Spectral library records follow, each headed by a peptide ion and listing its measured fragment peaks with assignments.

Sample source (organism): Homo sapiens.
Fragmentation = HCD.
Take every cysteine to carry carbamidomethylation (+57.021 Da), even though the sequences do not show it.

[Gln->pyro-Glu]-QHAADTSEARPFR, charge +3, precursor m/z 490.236
{102.055, 11} [Imm-E] / {110.072, 14} [Imm-H] / {112.087, 3} [Imm-R-NH3] / {115.087, 3} [int(AA-CO)] / {129.102, 15} / {136.076, 3}
{143.081, 3} [int(AA)] / {147.113, 2} / {152.071, 2} / {166.061, 4} / {175.119, 12} [y1] / {176.082, 8}
{187.108, 3} / {200.140, 3} / {204.078, 3} / {213.123, 2} / {217.082, 2} [int(DT)] / {221.103, 56} [a2]
{230.150, 7} / {232.111, 4} / {249.098, 92} [b2] / {258.108, 3} [int(AAD)] / {260.106, 8} / {266.113, 6}
{268.166, 2} / {292.140, 4} [a3] / {320.135, 27} [b3] / {323.693, 28} [y5++] / {329.163, 2} / {359.172, 2}
{389.150, 2} / {391.172, 7} [b4] / {419.240, 11} [y3] / {431.731, 4} [y7++] / {453.224, 4} [y12+++] / {453.559, 4} [y12+++ 13C]
{459.256, 3} / {472.187, 2} / {482.254, 45} [y8++] / {484.231, 8} [precursor-H2O+++] / {485.286, 4} / {488.217, 3}
{506.199, 8} [b5] / {539.767, 27} [y9++] / {546.289, 9} / {558.313, 2} [y4-NH3] / {566.279, 3} [y10-H2O++] / {571.252, 6}
{575.286, 55} [y10++] / {586.333, 7} / {589.264, 3} / {601.800, 4} [y11-H2O++] / {602.297, 4} [y11-H2O++ 13C] / {610.804, 100} [y11++]
{629.352, 6} [y5-NH3] / {657.316, 4} / {675.330, 10} / {676.343, 3} / {685.399, 8} / {686.393, 4}
{754.407, 5} / {758.394, 3} [y6-NH3] / {825.448, 5} / {845.424, 4} [y7-NH3]
Confidence in the match: 99%

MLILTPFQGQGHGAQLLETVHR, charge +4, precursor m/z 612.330
{120.081, 33} [Imm-F] / {129.103, 13} / {130.086, 6} / {136.076, 17} / {147.113, 10} / {159.092, 5}
{169.134, 5} / {171.113, 6} / {172.116, 22} / {173.129, 20} [int(TV-CO)] / {175.119, 23} [y1] / {185.165, 5}
{187.144, 11} [int(LT-CO)] / {199.181, 30} [int(LI-CO)] / {201.124, 8} [int(TV)] / {202.082, 5} / {207.113, 6} / {215.139, 13} [int(LT)]
{217.137, 100} [a2] / {227.176, 26} [int(LI)] / {233.165, 7} / {245.132, 72} [b2] / {261.159, 5} / {283.145, 6}
{294.183, 5} / {312.178, 11} [y2] / {328.167, 5} [int(TPF-H2O)] / {328.223, 6} [int(ILT)] / {346.178, 5} [int(TPF)] / {355.070, 9}
{357.068, 10} / {358.216, 21} [b3] / {373.187, 9} [int(PFQ)] / {411.247, 7} [y3] / {459.264, 5} [int(LTPF)] / {504.736, 13}
{512.295, 25} [y4] / {555.261, 7} / {561.278, 7} / {619.984, 7} / {623.327, 5} [y5-H2O] / {625.660, 23} [y17+++]
{630.844, 5} [y11++] / {641.336, 40} [y5] / {653.668, 5} / {659.345, 19} / {736.390, 5} / {751.896, 22} [y14++]
{754.423, 28} [y6] / {757.438, 5} / {798.410, 5} / {806.919, 10} [y15-H2O++] / {807.413, 29} [y15-NH3++] / {815.927, 9} [y15++]
{867.508, 14} [y7] / {880.428, 6} / {889.460, 21} [y16++] / {929.479, 6} [y17-NH3++] / {937.987, 34} [y17++] / {988.509, 8} [y18++]
{995.567, 8} [y8] / {1008.466, 5} / {1066.609, 6} [y9] / {1123.624, 18} [y10]
Confidence in the match: 99%

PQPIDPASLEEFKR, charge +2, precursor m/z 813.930
{111.375, 1} / {115.087, 14} / {129.103, 3} / {130.087, 1} / {133.164, 1} / {153.103, 2}
{157.062, 2} / {175.119, 9} [y1] / {183.149, 15} [int(PI-CO)] / {187.144, 2} / {197.129, 2} / {198.124, 18} [a2]
{201.106, 2} / {211.145, 3} [int(PI)] / {226.119, 82} [b2] / {326.172, 27} [int(PID)] / {344.179, 2} / {450.282, 3} [y3]
{486.040, 2} / {511.200, 2} / {534.256, 3} [b5-NH3] / {538.790, 18} [y9++] / {551.284, 17} [b5] / {556.441, 2}
{579.328, 7} [y4] / {596.305, 19} [y10++] / {605.555, 2} / {693.333, 3} / {701.373, 51} [y12++] / {754.940, 3}
{756.392, 9} [y13-H2O++] / {756.892, 13} [y13-NH3++] / {796.413, 2} / {796.909, 4} / {805.925, 7} / {808.361, 2}
{821.447, 3} [y6] / {908.485, 11} [y7] / {936.493, 3} / {951.497, 7} / {979.510, 4} [y8] / {1049.562, 3}
{1057.021, 3} / {1057.555, 4} / {1076.574, 100} [y9] / {1123.547, 3} / {1160.600, 3} / {1191.600, 22} [y10]
{1304.679, 3} [y11] / {1305.689, 4} [y11 13C] / {1401.742, 90} [y12]
Confidence in the match: 99%